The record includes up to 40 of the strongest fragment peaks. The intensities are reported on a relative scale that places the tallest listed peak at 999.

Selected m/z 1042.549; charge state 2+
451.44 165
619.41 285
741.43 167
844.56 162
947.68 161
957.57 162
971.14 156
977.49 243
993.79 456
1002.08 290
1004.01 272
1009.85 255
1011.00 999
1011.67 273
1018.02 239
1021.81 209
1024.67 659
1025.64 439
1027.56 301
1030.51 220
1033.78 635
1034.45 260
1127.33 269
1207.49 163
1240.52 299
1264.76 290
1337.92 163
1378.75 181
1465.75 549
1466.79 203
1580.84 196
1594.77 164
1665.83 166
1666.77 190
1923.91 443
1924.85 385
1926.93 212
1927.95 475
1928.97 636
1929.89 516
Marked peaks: y7 844.56, y8 +L 957.57, y10 +SY 1207.49, y11 +G 1264.76, y12 +N 1378.75, y13 +S 1465.75, y14 +E 1594.77, y15 +A 1665.83, b3 +(tmtpro)-NAE 619.41, b8 1127.33, b9 +L 1240.52, b12 +QLV 1580.84, p-H2O^2+ 1033.78, p-NH3^2+ 1034.45, y13 iso1 1466.79, y15 iso1 1666.77
Assignment: (tmtpro)-NAESNGSYLQLVEISR [firm, 99%]
Monoisotopic mass: 2083.0870 Da
Matched intensity: 33%
Species: Bos taurus
Residues the ladder does not order: S7-Y8, Q10-V12, E13-R16

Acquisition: Origin (species): Homo sapiens. The sample: strain: HEK293T; material: cultured cells; extract: AHA-labelled newly synthesized proteins, streptavidin enrichment. Proteins were cut into peptides with trypsin. Instrument used: Orbitrap Fusion Lumos. Fragmentation used: CID. Fragments were measured at unit resolution, so match them within 0.5 m/z.